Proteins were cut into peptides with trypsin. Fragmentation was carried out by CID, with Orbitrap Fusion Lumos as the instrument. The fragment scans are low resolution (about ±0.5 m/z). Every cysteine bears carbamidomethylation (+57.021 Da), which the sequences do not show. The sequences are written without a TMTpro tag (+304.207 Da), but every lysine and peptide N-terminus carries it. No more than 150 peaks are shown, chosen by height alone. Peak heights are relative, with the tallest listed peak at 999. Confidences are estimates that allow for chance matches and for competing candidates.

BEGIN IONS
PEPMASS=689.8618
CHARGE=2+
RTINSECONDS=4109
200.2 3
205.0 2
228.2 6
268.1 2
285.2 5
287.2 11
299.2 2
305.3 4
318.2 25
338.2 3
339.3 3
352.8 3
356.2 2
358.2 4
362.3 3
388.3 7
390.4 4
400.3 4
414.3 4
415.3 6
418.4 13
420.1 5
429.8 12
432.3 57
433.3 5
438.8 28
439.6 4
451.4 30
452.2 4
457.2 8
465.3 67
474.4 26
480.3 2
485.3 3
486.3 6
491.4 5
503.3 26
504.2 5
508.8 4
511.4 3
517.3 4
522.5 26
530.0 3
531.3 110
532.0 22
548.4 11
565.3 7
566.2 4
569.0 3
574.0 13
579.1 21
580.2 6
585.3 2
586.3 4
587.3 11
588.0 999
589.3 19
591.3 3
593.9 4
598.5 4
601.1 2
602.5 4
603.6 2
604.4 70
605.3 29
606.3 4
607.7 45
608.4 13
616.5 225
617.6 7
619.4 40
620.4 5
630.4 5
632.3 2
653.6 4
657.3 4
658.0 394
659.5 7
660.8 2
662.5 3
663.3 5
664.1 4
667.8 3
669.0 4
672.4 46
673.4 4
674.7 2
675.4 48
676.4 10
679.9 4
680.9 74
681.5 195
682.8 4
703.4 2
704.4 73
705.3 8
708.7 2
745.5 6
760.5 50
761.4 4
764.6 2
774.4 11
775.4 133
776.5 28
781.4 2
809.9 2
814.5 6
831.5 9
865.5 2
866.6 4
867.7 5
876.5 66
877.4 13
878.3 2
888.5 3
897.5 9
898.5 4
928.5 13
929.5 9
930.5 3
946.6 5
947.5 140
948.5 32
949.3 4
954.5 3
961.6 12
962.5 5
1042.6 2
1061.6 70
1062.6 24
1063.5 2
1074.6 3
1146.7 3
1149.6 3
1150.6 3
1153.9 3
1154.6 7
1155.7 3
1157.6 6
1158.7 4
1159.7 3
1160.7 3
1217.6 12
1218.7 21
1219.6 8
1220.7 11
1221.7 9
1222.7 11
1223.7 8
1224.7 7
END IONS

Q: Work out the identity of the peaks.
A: 318.2 [y3 +LGE] | 432.3 [y4 +N] | 503.3 [y5 +A] | 604.4 [y6 +T] | 675.4 [y7 +A] | 605.3 [b3 +DAN] | 704.4 [b4 +V] | 775.4 [b5 +A] | 876.5 [b6 +T] | 947.5 [b7 +A] | 1061.6 [b8 +N] | 680.9 [prec-H2O^2+] | 433.3 [y4 iso1] | 504.2 [y5 iso1] | 606.3 [b3 iso1] | 676.4 [y7 iso1] | 705.3 [b4 iso1] | 776.5 [b5 iso1] | 877.4 [b6 iso1] | 948.5 [b7 iso1] | 1062.6 [b8 iso1]

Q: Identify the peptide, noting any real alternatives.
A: DANVATANLGE
ID confidence: confident

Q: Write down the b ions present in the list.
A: b3, b4, b5, b6, b7 and b8.

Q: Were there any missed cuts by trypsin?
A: Zero missed sites.